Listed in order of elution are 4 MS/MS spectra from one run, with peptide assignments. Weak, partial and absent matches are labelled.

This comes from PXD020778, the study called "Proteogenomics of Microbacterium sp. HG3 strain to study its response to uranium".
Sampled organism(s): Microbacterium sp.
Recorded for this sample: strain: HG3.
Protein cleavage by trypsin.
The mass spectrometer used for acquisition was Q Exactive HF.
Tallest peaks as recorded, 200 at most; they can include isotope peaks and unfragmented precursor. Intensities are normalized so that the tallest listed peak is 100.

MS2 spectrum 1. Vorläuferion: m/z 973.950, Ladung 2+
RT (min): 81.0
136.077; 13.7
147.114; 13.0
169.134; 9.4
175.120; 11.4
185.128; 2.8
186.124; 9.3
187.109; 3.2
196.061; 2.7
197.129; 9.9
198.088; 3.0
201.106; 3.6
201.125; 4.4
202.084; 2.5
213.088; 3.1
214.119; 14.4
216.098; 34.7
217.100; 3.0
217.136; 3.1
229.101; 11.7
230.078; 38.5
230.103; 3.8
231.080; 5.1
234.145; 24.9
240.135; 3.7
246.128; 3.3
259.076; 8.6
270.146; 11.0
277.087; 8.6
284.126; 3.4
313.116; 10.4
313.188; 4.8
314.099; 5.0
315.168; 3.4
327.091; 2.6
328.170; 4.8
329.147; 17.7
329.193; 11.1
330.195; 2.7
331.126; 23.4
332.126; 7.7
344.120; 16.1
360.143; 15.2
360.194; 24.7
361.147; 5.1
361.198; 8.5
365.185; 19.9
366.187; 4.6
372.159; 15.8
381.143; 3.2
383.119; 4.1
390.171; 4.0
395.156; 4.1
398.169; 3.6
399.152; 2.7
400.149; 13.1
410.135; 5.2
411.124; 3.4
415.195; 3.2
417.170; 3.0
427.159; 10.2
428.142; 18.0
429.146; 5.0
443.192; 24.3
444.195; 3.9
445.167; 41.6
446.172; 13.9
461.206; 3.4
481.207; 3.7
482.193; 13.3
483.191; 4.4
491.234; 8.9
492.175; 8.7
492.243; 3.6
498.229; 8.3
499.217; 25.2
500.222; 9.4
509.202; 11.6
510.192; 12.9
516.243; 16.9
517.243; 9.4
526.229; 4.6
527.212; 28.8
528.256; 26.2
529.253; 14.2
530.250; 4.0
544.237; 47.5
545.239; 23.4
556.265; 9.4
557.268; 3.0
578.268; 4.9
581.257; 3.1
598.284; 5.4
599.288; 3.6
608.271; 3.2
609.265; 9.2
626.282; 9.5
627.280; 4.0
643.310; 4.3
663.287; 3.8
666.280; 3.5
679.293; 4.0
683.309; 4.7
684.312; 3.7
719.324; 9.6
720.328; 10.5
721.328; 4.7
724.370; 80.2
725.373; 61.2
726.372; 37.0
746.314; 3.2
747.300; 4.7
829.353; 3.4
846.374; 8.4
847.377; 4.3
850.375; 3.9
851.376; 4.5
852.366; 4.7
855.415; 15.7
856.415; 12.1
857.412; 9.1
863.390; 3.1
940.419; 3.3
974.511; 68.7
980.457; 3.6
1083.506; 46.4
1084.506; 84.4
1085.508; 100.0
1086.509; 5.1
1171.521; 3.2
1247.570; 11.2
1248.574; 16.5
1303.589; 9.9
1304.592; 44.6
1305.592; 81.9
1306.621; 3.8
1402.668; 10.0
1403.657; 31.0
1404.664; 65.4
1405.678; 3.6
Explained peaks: no assignments
Peptide: unassigned

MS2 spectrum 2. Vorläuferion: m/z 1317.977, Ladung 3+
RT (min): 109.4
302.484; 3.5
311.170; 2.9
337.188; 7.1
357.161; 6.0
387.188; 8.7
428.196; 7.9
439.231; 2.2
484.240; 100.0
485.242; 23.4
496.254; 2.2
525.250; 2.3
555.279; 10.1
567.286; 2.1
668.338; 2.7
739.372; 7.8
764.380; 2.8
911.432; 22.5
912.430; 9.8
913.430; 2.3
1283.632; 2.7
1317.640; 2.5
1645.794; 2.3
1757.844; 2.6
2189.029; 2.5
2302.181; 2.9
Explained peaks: no assignments
Peptide: no peptide assigned

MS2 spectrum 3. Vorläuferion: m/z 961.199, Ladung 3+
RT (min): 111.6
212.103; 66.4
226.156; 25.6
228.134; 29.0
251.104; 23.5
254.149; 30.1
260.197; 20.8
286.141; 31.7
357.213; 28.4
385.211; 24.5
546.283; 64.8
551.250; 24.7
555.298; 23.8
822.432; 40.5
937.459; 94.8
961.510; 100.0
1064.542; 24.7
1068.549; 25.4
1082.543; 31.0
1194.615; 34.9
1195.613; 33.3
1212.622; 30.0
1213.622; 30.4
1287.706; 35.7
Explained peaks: no assignments
Peptide: no confident match

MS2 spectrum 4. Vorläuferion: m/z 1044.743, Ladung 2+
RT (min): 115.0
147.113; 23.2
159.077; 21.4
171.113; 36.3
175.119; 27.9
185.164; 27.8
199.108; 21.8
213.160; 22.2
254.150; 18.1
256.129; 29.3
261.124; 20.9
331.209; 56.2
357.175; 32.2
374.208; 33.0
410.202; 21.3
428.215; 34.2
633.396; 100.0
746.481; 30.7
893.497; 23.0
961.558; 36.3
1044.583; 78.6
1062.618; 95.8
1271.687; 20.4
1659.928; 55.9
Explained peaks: no assignments
Peptide: no reliable match